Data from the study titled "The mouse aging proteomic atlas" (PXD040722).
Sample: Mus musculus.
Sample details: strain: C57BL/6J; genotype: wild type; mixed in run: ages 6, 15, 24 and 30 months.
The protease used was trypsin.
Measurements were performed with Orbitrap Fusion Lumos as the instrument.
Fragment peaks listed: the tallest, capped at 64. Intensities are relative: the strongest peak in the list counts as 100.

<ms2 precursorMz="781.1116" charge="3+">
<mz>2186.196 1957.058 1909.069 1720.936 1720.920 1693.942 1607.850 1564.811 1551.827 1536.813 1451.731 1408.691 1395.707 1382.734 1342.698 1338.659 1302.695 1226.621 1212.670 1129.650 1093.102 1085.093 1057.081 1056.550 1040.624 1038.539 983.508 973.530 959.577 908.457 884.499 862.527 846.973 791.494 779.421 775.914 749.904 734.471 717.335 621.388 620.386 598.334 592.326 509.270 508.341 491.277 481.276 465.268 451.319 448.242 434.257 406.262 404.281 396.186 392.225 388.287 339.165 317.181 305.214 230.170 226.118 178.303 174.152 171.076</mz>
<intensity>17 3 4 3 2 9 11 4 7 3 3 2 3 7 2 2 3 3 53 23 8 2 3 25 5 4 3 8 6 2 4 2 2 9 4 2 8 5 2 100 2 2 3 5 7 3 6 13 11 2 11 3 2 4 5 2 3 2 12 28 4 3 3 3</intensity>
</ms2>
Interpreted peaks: -
Peptide: not identified
Precursor neutral mass: 2340.313 Da